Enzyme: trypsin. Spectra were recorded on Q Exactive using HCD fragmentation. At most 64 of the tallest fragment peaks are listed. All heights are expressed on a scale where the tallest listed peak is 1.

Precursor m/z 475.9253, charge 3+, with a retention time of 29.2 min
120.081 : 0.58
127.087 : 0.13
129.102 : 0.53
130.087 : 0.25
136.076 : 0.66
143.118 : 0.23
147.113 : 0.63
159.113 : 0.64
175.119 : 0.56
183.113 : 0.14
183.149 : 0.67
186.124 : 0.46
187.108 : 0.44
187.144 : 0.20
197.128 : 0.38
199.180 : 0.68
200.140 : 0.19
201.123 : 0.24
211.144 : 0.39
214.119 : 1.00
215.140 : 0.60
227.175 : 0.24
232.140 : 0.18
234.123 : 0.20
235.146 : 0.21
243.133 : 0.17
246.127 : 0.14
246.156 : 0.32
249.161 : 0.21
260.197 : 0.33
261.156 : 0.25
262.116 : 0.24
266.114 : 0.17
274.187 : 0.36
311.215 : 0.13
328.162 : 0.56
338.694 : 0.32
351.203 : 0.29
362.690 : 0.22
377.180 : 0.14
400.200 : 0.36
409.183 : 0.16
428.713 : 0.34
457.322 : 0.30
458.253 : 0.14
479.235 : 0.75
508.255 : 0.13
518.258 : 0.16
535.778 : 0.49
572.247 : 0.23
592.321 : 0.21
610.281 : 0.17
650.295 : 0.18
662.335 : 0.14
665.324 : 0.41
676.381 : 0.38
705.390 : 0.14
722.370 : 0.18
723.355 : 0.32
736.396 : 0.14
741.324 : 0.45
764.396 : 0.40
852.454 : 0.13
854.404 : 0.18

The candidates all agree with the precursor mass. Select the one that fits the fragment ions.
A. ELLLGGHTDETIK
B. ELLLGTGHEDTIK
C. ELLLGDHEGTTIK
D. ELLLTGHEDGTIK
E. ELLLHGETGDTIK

ELLLTGHEDGTIK, listed as D.

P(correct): 99%
Annotation: [(147.113, "y1"), (260.197, "y2"), (662.335, "y6"), (400.200, "y7^2"), (428.713, "y8^2"), (479.235, "y9^2"), (535.778, "y10^2"), (592.321, "y11^2"), (243.133, "b2"), (129.102, "y1-H2O"), (130.087, "y1-NH3"), (201.123, "y4-NH3^2"), (215.140, "a2")]